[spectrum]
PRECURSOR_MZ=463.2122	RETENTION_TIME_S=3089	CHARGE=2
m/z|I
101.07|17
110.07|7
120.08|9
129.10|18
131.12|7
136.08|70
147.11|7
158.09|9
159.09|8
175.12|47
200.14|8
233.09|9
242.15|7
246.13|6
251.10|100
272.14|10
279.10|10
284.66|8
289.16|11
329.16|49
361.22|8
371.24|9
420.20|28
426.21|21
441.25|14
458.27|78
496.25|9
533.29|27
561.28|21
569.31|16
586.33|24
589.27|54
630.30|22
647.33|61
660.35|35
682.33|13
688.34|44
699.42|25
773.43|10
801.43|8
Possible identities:
1. DYNLMNR (confidence 0.99)
Share of listed intensity explained: 42% | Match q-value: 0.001 | Protein match: Uncharacterized protein (A0A8R2AQY1) | Neutral mass: 924.410 Da
Peak assignments: y1 (175.12), y2 (289.16), y3 (420.20), y4 (533.29), y5 (647.33), b2 (279.10), y1-NH3 (158.09), y2-NH3 (272.14), y5-NH3 (630.30), a2 (251.10), Imm-Y (136.08)
Further peaks fit a co-eluting peptide: RGDPYVIQPSVR (3+, m/z 462.92): b3 (329.16), y3 (361.22), b4 (426.21), y4 (458.27), y5 (586.33), b5 (589.27), b6 (688.34), y6 (699.42), b7 (801.43)

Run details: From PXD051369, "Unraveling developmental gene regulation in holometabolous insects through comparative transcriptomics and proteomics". Derived from Bombyx mori. Enzymatic digestion was performed using trypsin. The measurements used Orbitrap Exploris 480 as the mass spectrometer and HCD for fragmentation.